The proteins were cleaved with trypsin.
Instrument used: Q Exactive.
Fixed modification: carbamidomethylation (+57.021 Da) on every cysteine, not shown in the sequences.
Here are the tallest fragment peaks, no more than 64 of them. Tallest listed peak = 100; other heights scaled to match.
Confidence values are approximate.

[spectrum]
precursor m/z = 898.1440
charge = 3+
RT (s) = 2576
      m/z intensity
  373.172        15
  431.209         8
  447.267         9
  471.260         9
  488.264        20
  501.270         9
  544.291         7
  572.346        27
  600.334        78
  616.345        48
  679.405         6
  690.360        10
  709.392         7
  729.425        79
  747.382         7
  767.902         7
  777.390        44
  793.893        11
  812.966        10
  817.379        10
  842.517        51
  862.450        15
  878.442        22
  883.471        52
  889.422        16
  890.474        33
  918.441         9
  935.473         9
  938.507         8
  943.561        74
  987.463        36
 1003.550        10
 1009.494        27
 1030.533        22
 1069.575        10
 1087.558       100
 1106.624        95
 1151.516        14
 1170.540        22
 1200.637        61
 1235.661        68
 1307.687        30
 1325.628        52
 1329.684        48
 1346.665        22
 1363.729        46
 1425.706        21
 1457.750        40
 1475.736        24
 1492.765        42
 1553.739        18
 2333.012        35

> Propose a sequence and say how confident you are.
KVSGEVPWFGIEQEYTLLQQNVK (confident)

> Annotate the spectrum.
  616.345 y5
  729.425 y6
  842.517 y7
  943.561 y8
  1106.624 y9
  1235.661 y10
  1363.729 y11
  1492.765 y12
  501.270 b5
  600.334 b6
  883.471 b8
  1030.533 b9
  1087.558 b10
  544.291 b10++
  1200.637 b11
  1329.684 b12
  1457.750 b13
  793.893 b14++
  471.260 y4-NH3
  1475.736 y12-NH3
  572.346 a6
  373.172 int VSGE
  431.209 int PWF

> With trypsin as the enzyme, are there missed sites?
Count: 1. Location: after K1.

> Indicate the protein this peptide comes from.
Glutamine synthetase, chloroplastic/mitochondrial (GLN2, Q43127), residues 176 to 198; the same sequence is also encoded elsewhere (other genes: 2).

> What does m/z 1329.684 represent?
m/z 1329.684 is identified as b12, representing the first 12 residues (KVSGEVPWFGIE), charge 1+.

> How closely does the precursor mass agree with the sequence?
With a calculated m/z of 898.1375, the error comes to +7.2 ppm.